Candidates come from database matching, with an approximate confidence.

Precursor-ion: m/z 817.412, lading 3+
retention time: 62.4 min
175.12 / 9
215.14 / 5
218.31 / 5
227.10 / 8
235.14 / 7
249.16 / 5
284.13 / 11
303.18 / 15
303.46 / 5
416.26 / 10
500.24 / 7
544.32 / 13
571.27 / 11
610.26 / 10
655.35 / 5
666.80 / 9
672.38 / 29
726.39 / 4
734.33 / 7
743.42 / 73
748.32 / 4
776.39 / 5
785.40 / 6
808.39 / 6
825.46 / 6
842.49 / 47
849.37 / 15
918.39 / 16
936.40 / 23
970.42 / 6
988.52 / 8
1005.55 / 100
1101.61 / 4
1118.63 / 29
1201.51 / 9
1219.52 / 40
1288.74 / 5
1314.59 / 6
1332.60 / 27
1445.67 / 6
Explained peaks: y1 +R at 175.12 | y2 +Q at 303.18 | y3 +L at 416.26 | y4 +Q at 544.32 | y5 +Q at 672.38 | y6 +A at 743.42 | y7 +V at 842.49 | y8 +Y at 1005.55 | y9 +I at 1118.63 | y11 +GL at 1288.74 | b5 at 500.24 | b6 +A at 571.27 | b7 +Y at 734.33 | b8 +D at 849.37 | b9 +S at 936.40 | b12 +PEG at 1219.52 | b13 +L at 1332.60 | b14 +I at 1445.67 | y6-NH3 at 726.39 | y7-NH3 at 825.46 | y8-NH3 at 988.52 | y9-NH3 at 1101.61 | b9-H2O at 918.39 | b12-H2O at 1201.51 | b13-H2O at 1314.59 | int(PE) at 227.10 | int(PEG) at 284.13
Proposed sequence: TPTEAAYDSPEGLIYVAQQLQR
Assignment confidence: 98%
Competing matches: none in contention
Calculated mass: 2449.2125 Da | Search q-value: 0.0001 | Neutral mass: 2449.214 Da

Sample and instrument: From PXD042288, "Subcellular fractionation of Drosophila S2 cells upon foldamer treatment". Organism: Drosophila melanogaster. The study examines how synthetic foldamers that mimic double-stranded DNA affect the chromatin-bound proteome, with a focus on interference with the origin recognition complex. Drosophila cells were grown with 10 µM foldamer or without foldamer for 48 h, then separated into subcellular fractions for proteomic comparison. Cells were separated with a subcellular protein fractionation kit with an adapted MNase step, then digested by iST with SP3. Peptides were run on nanoLC C18 with a 50-min gradient and DDA on a Q Exactive HF or Orbitrap Exploris 480. Protein cleavage by trypsin. Acquisition details: instrument Q Exactive HF, fragmentation HCD.